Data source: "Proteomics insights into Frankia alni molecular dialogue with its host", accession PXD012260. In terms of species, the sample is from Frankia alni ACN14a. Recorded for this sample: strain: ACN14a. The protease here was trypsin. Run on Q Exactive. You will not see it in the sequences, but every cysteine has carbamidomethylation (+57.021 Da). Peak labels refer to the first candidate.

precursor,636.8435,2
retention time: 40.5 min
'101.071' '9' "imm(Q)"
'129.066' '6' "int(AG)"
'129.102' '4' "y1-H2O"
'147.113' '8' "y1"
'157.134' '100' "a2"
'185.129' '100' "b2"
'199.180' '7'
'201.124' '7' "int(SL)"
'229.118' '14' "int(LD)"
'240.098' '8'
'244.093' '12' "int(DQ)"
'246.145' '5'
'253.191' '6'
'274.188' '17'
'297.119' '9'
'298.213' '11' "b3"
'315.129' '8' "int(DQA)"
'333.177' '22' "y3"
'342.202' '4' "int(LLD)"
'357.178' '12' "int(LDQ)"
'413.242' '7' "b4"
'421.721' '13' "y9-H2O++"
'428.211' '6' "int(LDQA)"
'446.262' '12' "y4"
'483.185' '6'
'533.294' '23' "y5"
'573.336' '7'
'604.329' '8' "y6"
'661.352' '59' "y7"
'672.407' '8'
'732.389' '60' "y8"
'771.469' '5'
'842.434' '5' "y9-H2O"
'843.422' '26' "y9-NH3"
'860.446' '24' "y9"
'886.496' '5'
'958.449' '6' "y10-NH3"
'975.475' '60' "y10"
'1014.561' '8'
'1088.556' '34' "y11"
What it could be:
1. ALLDQAGASLGEK (firm, 99%)
Elemental formula: C54H93N15O20
Calculated monoisotopic mass: 1271.6721 Da
Error: +0.2 ppm
Bonds covered: 10 of 12
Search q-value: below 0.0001
Protein match: Elongation factor Ts (tsf, Q0RDQ5)
Protein positions: 178-190
Organism: Frankia alni
Observed mass: 1271.672 Da